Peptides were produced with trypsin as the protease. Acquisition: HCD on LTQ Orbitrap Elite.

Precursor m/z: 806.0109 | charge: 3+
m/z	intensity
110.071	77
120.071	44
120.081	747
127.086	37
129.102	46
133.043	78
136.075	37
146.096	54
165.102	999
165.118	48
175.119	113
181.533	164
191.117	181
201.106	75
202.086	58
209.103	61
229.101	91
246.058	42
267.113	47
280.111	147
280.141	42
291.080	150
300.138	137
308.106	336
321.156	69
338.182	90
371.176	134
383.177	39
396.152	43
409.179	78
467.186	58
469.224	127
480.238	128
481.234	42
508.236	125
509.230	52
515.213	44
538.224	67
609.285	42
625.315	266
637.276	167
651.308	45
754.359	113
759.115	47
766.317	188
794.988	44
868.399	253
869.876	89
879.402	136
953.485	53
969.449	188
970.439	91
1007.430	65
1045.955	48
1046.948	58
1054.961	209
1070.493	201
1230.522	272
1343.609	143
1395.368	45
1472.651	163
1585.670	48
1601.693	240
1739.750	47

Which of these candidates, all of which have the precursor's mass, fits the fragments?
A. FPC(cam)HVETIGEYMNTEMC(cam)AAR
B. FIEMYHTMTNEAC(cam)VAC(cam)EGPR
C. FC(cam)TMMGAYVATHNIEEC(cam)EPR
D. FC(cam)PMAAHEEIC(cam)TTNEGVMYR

Option D.

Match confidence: 0.99
Annotation:
110.071	immonium H
120.081	immonium F
133.043	immonium C(cam)
136.075	immonium Y
175.119	y1
201.106	PM-28 internal
209.103	AH internal
229.101	PM internal
280.111	a2
280.141	AAH internal
300.138	PMA internal
308.106	b2
321.156	y2-17
338.182	y2
371.176	PMAA internal
396.152	HEE internal
467.186	AHEE internal
469.224	y3
508.236	PMAAH internal
625.315	y5
637.276	PMAAHE internal
754.359	y6
868.399	y7
869.876	y14(2+)
969.449	y8
1045.955	y18-18(2+)
1054.961	y18(2+)
1070.493	y9
1230.522	y10
1343.609	y11
1472.651	y12
1601.693	y13